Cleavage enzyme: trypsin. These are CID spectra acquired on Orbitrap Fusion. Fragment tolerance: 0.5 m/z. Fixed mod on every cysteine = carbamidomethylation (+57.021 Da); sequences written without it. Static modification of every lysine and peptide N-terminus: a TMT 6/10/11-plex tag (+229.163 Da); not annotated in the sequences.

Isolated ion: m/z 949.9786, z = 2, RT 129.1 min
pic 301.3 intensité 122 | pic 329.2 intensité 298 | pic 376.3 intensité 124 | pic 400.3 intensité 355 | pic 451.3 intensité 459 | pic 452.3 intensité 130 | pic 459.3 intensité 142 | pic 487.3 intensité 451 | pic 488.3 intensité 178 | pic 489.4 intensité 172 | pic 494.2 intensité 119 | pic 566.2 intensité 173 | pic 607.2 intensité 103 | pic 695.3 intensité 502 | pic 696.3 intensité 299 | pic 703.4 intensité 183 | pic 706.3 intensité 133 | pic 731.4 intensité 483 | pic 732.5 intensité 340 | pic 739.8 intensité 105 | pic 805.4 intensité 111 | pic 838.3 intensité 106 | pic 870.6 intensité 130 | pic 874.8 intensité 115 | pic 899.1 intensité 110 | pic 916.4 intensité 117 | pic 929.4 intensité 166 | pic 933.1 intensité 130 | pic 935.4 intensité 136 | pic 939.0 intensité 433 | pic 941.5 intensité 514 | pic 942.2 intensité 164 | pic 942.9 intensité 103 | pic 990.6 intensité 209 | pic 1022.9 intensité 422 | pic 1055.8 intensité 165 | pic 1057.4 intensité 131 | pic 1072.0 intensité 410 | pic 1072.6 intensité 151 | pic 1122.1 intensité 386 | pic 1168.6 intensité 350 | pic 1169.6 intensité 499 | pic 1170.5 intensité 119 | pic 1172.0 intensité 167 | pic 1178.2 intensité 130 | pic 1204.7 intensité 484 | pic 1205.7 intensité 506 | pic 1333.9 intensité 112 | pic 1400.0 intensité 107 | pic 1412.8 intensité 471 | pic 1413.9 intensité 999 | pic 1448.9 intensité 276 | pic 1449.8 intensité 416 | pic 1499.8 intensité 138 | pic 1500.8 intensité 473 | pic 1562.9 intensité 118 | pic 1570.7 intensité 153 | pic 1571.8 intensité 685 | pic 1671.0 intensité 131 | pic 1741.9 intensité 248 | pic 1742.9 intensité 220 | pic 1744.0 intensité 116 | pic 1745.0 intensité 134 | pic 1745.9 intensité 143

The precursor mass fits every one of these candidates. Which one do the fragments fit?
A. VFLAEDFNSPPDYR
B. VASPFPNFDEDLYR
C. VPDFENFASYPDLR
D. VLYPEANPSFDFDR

B, that is, VASPFPNFDEDLYR.

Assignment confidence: high, 99%
Peak assignments:
301.3	a1
329.2	b1
400.3	b2
451.3	y3
452.3	y3+i
459.3	a3
487.3	b3
488.3	b3+i
566.2	y4
695.3	y5
696.3	y5+i
703.4	a5
731.4	b5
941.5	precursor-18^2
1072.6	b8-17
1168.6	y9
1204.7	b9
1412.8	y11
1448.9	b11
1499.8	y12
1570.7	y13